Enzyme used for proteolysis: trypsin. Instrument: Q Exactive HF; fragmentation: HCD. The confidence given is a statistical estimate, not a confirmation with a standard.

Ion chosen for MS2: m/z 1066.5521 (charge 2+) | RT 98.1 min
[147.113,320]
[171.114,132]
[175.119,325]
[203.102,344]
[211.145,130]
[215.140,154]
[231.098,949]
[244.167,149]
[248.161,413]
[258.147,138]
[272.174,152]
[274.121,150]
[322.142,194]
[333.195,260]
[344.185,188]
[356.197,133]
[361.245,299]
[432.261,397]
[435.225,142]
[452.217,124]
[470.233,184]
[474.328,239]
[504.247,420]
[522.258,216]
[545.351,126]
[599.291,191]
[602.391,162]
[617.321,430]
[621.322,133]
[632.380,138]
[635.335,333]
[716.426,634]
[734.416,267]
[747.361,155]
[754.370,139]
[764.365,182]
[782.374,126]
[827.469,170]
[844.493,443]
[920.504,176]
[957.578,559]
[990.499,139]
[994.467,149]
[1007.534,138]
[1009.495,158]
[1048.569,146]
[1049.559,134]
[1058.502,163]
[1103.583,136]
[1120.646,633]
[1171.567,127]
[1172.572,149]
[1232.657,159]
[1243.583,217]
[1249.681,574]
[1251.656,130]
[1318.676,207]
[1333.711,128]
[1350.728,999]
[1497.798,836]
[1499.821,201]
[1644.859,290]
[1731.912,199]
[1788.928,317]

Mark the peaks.
147.11 is y1+ +K, 248.16 is y2+ +T, 361.25 is y3+ +L, 474.33 is y4+ +L, 602.39 is y5+ +Q, 716.43 is y6+ +N, 844.49 is y7+ +Q, 957.58 is y8+ +L, 1120.65 is y9+ +Y, 1249.68 is y10+ +E, 1350.73 is y11+ +T, 1497.80 is y12+ +F, 1644.86 is y13+ +F, 1731.91 is y14+ +S, 1788.93 is y15+ +G, 231.10 is b2+ +TE, 344.19 is b3+ +L, 782.37 is b7+, 827.47 is y7-NH3+, 1232.66 is y10-NH3+, 1333.71 is y11-NH3+, 470.23 is b5-H2O+, 764.37 is b7-H2O+, 994.47 is b9-H2O+, 203.10 is a2+, 171.11 is internal-LG, 215.14 is internal-LT, 258.15 is internal-LGS

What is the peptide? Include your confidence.
TELGSFFTEYLQNQLLTK
Confidence: 99%

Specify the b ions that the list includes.
b2, b3 and b7.

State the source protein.
Proline-rich protein 5 (PRR5, P85299), residues 77 to 94.